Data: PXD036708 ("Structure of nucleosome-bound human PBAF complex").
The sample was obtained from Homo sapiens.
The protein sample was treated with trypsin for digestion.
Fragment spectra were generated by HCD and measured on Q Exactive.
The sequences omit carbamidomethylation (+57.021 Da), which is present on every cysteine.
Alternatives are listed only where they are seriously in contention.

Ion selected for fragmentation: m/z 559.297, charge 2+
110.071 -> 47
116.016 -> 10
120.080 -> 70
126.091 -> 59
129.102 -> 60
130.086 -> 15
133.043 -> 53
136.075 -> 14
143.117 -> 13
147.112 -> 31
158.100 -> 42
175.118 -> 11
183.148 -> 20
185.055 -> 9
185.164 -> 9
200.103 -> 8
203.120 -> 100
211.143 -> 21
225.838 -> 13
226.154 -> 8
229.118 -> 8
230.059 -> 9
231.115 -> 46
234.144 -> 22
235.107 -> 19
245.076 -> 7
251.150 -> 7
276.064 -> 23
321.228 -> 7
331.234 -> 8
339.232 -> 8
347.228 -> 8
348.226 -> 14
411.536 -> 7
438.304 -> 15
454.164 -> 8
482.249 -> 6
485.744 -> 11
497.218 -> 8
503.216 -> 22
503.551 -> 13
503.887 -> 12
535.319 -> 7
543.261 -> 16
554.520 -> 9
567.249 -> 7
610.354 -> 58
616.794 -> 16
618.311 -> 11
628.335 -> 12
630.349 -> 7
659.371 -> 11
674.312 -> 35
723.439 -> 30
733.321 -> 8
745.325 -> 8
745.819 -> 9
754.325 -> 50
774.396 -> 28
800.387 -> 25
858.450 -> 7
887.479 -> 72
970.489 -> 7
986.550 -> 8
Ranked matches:
1. MVLDEAQALK (0.99)
PTMs: none; Chemical formula: C48H84N12O16S; Calculated monoisotopic mass: 1116.5849 Da; Backbone bonds with an ion: 6 of 9; Peptide ends: one end was not made by the enzyme; Order not fixed by the main ion series: E5-Q7, A8-L9
Ions assigned:
* 203.120 = a2
* 887.479 = y8
* 129.102 = y1-H2O
* 231.115 = b2
* 147.112 = y1
* 774.396 = y7
* 130.086 = y1-NH3
* 659.371 = y6
* 331.234 = y3
* 986.550 = y9